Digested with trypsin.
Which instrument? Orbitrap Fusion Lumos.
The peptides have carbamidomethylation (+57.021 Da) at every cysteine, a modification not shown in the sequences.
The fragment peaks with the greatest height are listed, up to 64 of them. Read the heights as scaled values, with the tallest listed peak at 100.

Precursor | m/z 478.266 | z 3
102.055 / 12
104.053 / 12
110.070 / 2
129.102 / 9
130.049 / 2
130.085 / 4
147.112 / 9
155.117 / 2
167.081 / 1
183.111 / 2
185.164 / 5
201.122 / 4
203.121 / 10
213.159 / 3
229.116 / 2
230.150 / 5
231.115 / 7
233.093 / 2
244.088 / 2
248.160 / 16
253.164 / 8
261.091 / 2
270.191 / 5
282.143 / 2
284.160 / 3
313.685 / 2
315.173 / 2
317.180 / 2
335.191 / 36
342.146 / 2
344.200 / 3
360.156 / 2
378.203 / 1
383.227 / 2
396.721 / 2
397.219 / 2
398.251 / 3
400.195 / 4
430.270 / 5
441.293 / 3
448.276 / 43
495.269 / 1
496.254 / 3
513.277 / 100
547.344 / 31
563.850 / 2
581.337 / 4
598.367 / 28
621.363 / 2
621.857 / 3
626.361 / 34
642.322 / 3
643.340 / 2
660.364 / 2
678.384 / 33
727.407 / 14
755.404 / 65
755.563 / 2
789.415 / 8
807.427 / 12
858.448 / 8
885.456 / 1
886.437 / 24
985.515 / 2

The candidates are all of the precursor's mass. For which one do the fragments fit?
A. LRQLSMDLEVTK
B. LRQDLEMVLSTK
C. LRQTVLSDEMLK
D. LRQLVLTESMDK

(B)
b and y ions matched to peaks: 6 for A, 16 for B, 5 for C and 4 for D.

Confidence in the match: very high
What each peak is:
102.06 Imm-E
104.05 Imm-M
129.10 y(1)-H2O
130.09 y(1)-NH3
147.11 y(1)
183.11 int LS-H2O
185.16 int VL-CO
201.12 int LS
203.12 int MV-CO
213.16 int VL
229.12 int DL
230.15 y(2)-H2O
231.12 int MV
233.09 int EM-CO
248.16 y(2)
253.16 b(2)-NH3
261.09 int EM
270.19 b(2)
313.69 b(5)^2
317.18 y(3)-H2O
335.19 y(3)
342.15 int EMV-H2O
344.20 int MVL
360.16 int EMV
378.20 b(6)^2
398.25 b(3)
400.20 int RQD
430.27 y(4)-H2O
448.28 y(4)
495.27 b(4)-H2O
496.25 b(4)-NH3
513.28 b(4)
547.34 y(5)
598.37 a(5)
626.36 b(5)
678.38 y(6)
727.41 a(6)
755.40 b(6)
789.42 y(7)-H2O
807.43 y(7)
858.45 a(7)
886.44 b(7)
985.52 b(8)